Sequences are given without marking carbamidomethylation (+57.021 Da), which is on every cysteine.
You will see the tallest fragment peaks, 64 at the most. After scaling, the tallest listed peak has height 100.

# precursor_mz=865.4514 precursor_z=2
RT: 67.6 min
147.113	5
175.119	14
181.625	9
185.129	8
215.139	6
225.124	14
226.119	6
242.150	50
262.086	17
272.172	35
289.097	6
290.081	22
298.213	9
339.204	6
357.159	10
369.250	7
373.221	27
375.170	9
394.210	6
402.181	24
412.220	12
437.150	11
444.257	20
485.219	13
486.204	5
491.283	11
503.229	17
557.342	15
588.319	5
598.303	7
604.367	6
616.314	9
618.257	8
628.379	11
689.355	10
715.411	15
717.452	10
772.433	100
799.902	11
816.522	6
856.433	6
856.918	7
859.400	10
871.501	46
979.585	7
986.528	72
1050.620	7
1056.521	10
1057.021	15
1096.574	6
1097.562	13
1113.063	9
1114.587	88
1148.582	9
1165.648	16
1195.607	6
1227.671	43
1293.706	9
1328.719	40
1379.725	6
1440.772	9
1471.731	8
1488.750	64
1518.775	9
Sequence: IQCTLQDVGSALATPR - 99%
Modified residues: only the fixed ones; Formula: C72H124N22O25S; Bond coverage: 14 of 15; From protein: Corrinoid adenosyltransferase MMAB (Mmab, A0A9J7FZ58); Taxon: Cricetulus griseus; Stretches of unproven order: I1-Q2
Peak labels:
175.119,y1+
272.172,y2+
373.221,y3+
444.257,y4+
557.342,y5+
628.379,y6+
715.411,y7+
772.433,y8+
871.501,y9+
986.528,y10+
1114.587,y11+
1227.671,y12+
1328.719,y13+
1488.750,y14+
242.150,b2+
402.181,b3+
503.229,b4+
616.314,b5+
859.400,b7+
1096.574,y11-H2O+
1097.562,y11-NH3+
1471.731,y14-NH3+
799.902,y15-H2O++
225.124,b2-NH3+
485.219,b4-H2O+
486.204,b4-NH3+
598.303,b5-H2O+
588.319,a5+
185.129,AL internal
215.139,TL internal
262.086,CT internal
289.097,QC internal
357.159,CTL-H2O internal
375.170,CTL internal

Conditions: The sample originates from Cricetulus griseus. Experimental condition: strain: CHO-K1GS (non-antibody producing); material: cell pellet; medium: CD FortiCHO with 4 mM L-glutamine; treatment: cycloheximide before harvest; dose: 100 µg/ml for 5 min; time: 96 h (exponential phase). The sample was digested using trypsin. Tandem mass spectra were obtained on Orbitrap Eclipse by means of HCD fragmentation.